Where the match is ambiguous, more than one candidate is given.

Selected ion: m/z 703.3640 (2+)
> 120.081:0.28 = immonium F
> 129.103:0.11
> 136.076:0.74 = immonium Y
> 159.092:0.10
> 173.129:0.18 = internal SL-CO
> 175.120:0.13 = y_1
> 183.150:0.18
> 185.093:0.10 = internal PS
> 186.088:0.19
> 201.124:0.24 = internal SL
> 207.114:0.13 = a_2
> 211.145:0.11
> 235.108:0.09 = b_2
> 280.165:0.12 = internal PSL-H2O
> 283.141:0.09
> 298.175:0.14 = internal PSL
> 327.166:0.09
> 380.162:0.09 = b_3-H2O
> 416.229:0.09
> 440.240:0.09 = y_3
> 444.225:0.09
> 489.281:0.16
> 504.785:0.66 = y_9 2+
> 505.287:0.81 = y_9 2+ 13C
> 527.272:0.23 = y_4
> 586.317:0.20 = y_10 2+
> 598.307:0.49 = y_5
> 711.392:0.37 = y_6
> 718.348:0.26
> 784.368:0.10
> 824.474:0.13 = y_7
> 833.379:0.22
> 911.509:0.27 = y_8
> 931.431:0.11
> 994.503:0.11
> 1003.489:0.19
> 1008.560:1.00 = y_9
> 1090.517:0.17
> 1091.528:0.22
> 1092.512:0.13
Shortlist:
1) FSYPSLLASHQR [99%]
Calculated monoisotopic mass: 1404.7150 Da
Precursor error: -1.1 ppm
Explained intensity: 70%
Measured neutral mass: 1404.713 Da
Residues whose order the peaks leave open: F1-S2, H10-Q11

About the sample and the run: The sample analysed here came from Homo sapiens. Ions fragmented via HCD.